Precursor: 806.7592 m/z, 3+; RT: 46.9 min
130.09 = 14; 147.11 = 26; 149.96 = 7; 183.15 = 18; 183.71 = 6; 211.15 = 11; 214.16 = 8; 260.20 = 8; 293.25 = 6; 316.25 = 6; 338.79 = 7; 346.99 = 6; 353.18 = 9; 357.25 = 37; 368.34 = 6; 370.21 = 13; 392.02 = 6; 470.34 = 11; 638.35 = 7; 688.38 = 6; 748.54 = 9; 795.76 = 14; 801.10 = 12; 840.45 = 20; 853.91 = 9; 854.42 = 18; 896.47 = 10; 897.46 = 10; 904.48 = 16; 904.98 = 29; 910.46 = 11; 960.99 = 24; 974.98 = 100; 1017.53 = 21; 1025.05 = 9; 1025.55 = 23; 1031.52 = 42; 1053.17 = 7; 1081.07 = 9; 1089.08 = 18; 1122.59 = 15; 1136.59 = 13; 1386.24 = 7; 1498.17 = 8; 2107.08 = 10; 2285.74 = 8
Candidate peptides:
- FQSTPRRELPC[+57.0215]YGNLELPLK - 90%
Modified residues: carbamidomethylation on C11; Formula: C108H172N30O31S; Explained intensity: 48%; Protein match: Uncharacterized protein LOC113496134 (LOC113496134, A0A7E5VRY9); Position in protein: 234-253; Taxon: Trichoplusia ni
Peak identities:
ion	m/z
y1-NH3	130.09
y1	147.11
int(LP-CO)	183.15
int(LP)	211.15
y2	260.20
y3	357.25
y4	470.34
p-NH3+++	801.10
b14++	853.91
b14++ M+1	854.42
b15++	910.46
b16++	974.98
b17++	1031.52
b19++	1136.59

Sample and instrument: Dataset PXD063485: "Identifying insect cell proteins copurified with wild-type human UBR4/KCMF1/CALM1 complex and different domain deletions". Species sampled: Trichoplusia ni. Peptides were generated by digestion with trypsin. Instrument: Orbitrap Exploris 480, HCD.